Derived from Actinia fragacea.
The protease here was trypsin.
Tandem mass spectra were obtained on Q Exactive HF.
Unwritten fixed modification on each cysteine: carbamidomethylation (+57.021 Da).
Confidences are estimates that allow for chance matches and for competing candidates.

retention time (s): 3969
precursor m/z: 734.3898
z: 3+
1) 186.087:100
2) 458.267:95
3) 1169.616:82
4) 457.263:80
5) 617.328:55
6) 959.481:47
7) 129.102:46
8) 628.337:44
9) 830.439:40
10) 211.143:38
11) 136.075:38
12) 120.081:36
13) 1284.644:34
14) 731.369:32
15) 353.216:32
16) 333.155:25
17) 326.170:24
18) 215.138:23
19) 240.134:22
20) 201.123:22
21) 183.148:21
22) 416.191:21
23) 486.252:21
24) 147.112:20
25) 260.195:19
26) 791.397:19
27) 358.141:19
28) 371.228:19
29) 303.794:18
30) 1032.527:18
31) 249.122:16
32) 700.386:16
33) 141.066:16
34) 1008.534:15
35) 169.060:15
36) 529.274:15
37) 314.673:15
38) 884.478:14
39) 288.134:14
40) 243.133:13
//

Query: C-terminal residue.
Lysine, written K.

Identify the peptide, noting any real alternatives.
ANFTILEKDPLEVNPMEIK, 99%

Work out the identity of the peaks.
186.087 b2; 1169.616 y10; 457.263 internal-TILE; 617.328 y5; 959.481 y8; 129.102 y1-H2O; 830.439 y7; 211.143 internal-PL; 120.081 F immonium; 1284.644 y11; 731.369 y6; 333.155 b3; 326.170 internal-DPL; 215.138 internal-TI; 183.148 internal-PL-CO; 416.191 b4-H2O; 486.252 internal-LEKD; 147.112 y1; 260.195 y2; 358.141 internal-PME; 371.228 y3-H2O; 1032.527 b9; 249.122 internal-FT; 1008.534 y17 2+; 169.060 b2-NH3; 529.274 b5-H2O; 884.478 y15 2+; 243.133 internal-LE

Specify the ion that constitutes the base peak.
The ion at m/z 186.087 is b2, corresponding to the first 2 residues (AN), charge 1+.

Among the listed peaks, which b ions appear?
b2, b3 and b9.